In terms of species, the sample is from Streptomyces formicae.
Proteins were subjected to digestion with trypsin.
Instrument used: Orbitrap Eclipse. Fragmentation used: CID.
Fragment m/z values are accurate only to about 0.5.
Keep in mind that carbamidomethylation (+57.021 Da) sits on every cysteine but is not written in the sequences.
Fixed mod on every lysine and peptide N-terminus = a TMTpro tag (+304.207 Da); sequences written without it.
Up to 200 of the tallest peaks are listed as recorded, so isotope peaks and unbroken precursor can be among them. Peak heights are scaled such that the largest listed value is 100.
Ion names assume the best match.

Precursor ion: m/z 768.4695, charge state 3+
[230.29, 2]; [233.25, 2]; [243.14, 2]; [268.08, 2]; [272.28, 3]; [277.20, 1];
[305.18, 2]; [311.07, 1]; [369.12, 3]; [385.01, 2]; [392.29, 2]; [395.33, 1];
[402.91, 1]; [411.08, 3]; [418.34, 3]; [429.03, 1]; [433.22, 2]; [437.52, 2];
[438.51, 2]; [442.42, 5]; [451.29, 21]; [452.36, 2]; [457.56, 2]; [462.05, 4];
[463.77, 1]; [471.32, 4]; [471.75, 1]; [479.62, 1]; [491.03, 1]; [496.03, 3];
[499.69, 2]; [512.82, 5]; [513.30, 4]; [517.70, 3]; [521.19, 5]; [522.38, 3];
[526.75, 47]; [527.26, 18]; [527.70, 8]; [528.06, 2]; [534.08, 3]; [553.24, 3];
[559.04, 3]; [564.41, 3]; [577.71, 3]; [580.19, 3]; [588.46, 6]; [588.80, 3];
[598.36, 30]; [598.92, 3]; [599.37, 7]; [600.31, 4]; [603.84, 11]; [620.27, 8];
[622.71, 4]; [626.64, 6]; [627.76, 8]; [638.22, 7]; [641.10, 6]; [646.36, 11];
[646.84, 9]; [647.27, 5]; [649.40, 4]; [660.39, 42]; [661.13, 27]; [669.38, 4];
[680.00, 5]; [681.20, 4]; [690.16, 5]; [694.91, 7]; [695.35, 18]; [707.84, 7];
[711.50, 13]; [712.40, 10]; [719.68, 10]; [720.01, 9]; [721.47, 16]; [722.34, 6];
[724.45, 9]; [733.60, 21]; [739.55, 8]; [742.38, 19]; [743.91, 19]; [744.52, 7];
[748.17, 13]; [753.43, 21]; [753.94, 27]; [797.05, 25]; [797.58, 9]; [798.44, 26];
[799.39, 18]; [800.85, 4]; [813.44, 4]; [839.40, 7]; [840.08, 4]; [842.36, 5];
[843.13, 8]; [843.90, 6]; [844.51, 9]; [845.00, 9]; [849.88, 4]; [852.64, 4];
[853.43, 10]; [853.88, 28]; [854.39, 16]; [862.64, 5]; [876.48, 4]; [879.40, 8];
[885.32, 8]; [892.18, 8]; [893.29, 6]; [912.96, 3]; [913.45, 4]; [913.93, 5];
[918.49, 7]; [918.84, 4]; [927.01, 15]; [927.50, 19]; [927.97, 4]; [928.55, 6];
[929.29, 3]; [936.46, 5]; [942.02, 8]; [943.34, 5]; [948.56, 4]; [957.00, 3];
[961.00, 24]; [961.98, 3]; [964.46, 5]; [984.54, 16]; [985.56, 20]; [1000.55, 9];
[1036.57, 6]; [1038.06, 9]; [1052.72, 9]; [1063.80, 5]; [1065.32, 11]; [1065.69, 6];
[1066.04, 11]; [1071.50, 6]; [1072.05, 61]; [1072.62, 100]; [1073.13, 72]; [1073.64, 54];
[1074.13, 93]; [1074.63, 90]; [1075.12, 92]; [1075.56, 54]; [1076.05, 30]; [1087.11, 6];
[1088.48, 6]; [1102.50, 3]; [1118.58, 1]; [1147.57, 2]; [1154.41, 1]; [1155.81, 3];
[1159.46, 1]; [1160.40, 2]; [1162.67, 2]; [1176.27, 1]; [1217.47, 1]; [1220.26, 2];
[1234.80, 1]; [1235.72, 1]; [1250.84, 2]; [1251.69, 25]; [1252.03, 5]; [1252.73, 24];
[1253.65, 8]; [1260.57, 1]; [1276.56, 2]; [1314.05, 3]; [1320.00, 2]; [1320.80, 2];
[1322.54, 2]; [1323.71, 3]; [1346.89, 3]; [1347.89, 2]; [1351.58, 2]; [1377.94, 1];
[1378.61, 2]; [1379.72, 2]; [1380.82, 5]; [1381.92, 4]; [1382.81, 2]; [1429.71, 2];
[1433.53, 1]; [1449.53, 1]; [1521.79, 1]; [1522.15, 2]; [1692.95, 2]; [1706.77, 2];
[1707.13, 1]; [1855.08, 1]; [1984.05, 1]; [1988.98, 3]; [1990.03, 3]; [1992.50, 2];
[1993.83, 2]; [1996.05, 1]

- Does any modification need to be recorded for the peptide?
  No modifications to list.

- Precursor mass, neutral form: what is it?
  From (m/z − 1.00728) × 3 we get 2302.387 Da.

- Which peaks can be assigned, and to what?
  b(1) (392.29); y(1) (451.29); y(1) isotope (452.36); b(2) (521.19); b(4)++ (526.75); y(2) (598.36); b(6)++ (603.84); b(3) (620.27); b(7)++ (660.39); y(3) (711.50); b(8)++ (753.94); b(9)++ (797.05); y(4) (798.44); b(10)-H2O++ (844.51); b(10)++ (853.88); y(10)++ (892.18); b(11)++ (927.50); y(5) (984.54); b(4) (1052.72); y(8) (1251.69)

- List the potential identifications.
  SEVKPGLWSLFK, 99%

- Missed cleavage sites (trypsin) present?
  No.

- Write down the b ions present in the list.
  b1, b2, b3, b4, b6, b7, b8, b9, b10 and b11.

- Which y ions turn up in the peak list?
  y1, y2, y3, y4, y5, y8 and y10.